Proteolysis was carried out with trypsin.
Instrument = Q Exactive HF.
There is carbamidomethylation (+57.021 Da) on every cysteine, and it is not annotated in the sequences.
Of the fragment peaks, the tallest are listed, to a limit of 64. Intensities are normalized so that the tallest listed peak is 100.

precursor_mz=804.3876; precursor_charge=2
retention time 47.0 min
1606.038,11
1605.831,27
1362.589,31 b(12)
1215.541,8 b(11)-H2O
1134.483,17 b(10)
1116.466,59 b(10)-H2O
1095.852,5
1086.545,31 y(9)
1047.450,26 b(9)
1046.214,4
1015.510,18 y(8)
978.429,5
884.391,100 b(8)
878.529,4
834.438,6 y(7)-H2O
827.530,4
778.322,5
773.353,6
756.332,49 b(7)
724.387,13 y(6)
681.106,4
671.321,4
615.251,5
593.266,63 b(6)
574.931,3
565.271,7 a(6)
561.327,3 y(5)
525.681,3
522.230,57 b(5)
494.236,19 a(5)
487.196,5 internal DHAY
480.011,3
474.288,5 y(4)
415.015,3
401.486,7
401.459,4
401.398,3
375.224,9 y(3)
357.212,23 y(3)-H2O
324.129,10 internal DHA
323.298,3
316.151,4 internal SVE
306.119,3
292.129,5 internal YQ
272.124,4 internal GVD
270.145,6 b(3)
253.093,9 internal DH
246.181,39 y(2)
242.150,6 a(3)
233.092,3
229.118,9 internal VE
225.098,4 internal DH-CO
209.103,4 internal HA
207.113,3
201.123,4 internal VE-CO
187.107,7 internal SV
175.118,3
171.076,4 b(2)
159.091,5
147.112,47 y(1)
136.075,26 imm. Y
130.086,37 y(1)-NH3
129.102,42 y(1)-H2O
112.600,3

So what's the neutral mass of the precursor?
By the relation M = (m/z − 1.00728) × 2, M is 1606.761 Da.

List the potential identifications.
(ac)-AGVDHAYQYSVEVK
Estimated probability: 99%

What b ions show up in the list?
b2, b3, b5, b6, b7, b8, b9, b10 and b12.